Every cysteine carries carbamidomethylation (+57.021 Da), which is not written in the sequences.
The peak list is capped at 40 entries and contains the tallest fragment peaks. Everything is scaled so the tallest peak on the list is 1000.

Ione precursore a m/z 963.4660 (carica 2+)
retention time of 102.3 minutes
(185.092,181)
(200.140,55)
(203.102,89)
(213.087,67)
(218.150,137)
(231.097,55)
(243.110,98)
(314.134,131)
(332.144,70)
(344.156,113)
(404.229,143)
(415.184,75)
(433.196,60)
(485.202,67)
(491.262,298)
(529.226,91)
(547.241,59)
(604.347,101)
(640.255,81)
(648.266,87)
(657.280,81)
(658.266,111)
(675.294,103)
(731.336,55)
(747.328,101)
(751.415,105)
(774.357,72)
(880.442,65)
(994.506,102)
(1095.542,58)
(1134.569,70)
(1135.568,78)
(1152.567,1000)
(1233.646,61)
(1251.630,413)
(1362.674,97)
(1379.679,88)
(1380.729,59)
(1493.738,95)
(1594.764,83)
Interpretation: TTETNQVGTNEFLSWAK 99%
Modifications: none
Error: +0.4 ppm
Intensity explained: 91%
Bonds covered: 14 of 16
Protein: non-reducing end alpha-L-arabinofuranosidase (BATR1942_12120, A0ABN3ZCB6)
Protein positions: 99-115
Taxon: Bacillus atrophaeus
Observed mass: 1924.917 Da
Order not fixed by the main ion series: A16-K17
Marked peaks:
(185.092,181) = b2-H2O
(200.140,55) = y2-H2O
(203.102,89) = b2
(213.087,67) = TE-H2O internal
(218.150,137) = y2
(231.097,55) = TE internal
(243.110,98) = NQ internal
(314.134,131) = b3-H2O
(332.144,70) = b3
(344.156,113) = TNQ internal
(404.229,143) = y3
(415.184,75) = b4-H2O
(433.196,60) = b4
(485.202,67) = none
(491.262,298) = y4
(529.226,91) = b5-H2O
(547.241,59) = b5
(604.347,101) = y5
(640.255,81) = none
(648.266,87) = none
(657.280,81) = b6-H2O
(658.266,111) = b6-NH3
(675.294,103) = b6
(731.336,55) = none
(747.328,101) = none
(751.415,105) = y6
(774.357,72) = b7
(880.442,65) = y7
(994.506,102) = y8
(1095.542,58) = y9
(1134.569,70) = y10-H2O
(1135.568,78) = y10-H2O+i
(1152.567,1000) = y10
(1233.646,61) = y11-H2O
(1251.630,413) = y11
(1362.674,97) = y12-NH3
(1379.679,88) = y12
(1380.729,59) = none
(1493.738,95) = y13
(1594.764,83) = y14

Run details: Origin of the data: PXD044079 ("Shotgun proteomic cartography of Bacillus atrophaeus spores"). Origin (species): Bacillus atrophaeus ATCC 9372. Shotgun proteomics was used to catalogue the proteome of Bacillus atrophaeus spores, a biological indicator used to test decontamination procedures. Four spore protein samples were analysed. Experimental condition: strain: ATCC 9372; material: spores; extract: SDS-PAGE single band, trypsin digest. Proteins were cut into peptides with trypsin. The data come from Q Exactive HF.